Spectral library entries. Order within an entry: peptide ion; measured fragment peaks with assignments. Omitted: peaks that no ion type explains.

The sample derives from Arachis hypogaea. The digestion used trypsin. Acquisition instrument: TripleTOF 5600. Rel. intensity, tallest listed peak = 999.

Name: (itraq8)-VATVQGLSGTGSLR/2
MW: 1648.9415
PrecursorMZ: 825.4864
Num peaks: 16
305.214 34 cleaved tag
376.281 15 a1
404.281 107 b1
475.321 29 b2
576.373 24 b3
675.424 16 b4
677.353 11 y7
847.461 27 y9
860.503 11 b6
973.617 12 b7
975.523 26 y10
1074.591 16 y11
1175.637 67 y12
1246.691 66 y13
1345.717 98 b12-NH3
1649.944 999 precursor
Posterior probability: 99%

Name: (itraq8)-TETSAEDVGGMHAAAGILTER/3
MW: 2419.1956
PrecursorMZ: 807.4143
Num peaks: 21
110.073 999 imm H
158.093 300 y1-NH3
175.121 608 y1
405.210 229 y3
518.297 350 y4
705.370 208 b4-H2O
759.433 278 y7
794.420 235 b5
830.482 653 y8
831.382 229 b14^2
901.532 856 y9
923.475 255 b6
1038.504 370 b7
1038.576 367 y10
1137.574 300 b8
1176.562 189 b9-H2O
1251.622 503 b10
1283.655 273 y13
1382.651 398 b11
1382.726 226 y14
1519.687 254 b12
Posterior probability: 99%

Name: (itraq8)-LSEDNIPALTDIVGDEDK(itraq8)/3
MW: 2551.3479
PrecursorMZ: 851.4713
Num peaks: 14
418.294 433 b1
451.319 395 y1
498.255 329 internal-PALTD
505.328 154 b2
566.353 112 y2
695.378 249 y3
749.389 281 b4
810.407 160 y4
863.452 489 b5
867.441 639 y5
966.516 252 y6
976.518 999 b6
1144.594 217 b8
1473.755 138 b11
Posterior probability: 99%

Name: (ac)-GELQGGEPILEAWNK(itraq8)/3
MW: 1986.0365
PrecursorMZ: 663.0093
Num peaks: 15
159.093 436 imm W
229.081 543 b2
305.210 293 cleaved tag
314.171 317 a3
342.165 260 b3
397.207 88 internal-GEPI
451.316 999 y1
453.270 227 internal-EPIL
527.253 174 b5
548.336 176 y2-NH3
565.359 771 y2
751.442 350 y3
822.478 97 y4
823.456 156 y12^2
951.508 183 y5
Posterior probability: 99%